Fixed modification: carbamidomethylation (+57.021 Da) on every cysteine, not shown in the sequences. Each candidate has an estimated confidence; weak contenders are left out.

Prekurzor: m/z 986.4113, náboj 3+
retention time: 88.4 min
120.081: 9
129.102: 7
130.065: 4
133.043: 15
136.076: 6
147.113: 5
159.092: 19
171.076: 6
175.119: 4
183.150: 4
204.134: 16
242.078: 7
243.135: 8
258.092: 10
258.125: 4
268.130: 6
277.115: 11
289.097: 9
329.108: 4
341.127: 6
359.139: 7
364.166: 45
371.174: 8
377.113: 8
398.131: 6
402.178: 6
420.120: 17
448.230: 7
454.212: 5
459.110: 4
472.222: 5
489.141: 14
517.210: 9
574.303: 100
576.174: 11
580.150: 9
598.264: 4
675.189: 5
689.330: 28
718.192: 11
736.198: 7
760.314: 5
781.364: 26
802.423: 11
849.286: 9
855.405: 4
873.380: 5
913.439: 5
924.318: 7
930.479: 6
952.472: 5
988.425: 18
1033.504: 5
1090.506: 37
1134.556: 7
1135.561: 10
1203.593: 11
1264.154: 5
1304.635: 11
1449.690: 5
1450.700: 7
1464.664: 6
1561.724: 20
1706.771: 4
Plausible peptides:
1) (carb)-SECCSSLGAAWGSPCTICQLDPICGK (0.85)
2) anything else (0.15)
Calculated mass: 2956.2282 Da
Share of listed intensity explained: 68%
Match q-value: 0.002
From protein: Fibrillin-1 (Fbn1, Q61554)
Location: 875-900
Species: Mus musculus
Measured neutral mass: 2956.212 Da
Matched peaks:
129.10,y1-H2O
133.04,imm. C(cam)
147.11,y1
159.09,imm. W
204.13,y2
242.08,b2-H2O
258.09,int(PC)
258.13,int(AW)
289.10,int(CQ)
341.13,int(PCT-H2O)
359.14,int(PCT)
364.17,y3
371.17,int(PIC)
402.18,int(AWGS)
420.12,b3
472.22,int(PCTI)
517.21,int(CQLD)
574.30,y5
580.15,b4
689.33,y6
736.20,b6-H2O
760.31,int(PCTICQ)
781.36,y13^2+
849.29,b7-H2O
913.44,y8-NH3
924.32,b8
930.48,y8
1090.51,y9
1203.59,y10
1304.64,y11
1464.66,y12
1561.72,y13

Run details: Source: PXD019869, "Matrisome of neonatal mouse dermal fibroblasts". Biological source: Mus musculus. Recorded for this sample: material: extracellular matrix deposited by neonatal dermal fibroblasts; genotype: Spag17 heterozygous; extract: decellularized matrix, urea solubilized, deglycosylated, Lys-C/trypsin digest. Enzyme: trypsin. Data were collected on LTQ Orbitrap Velos.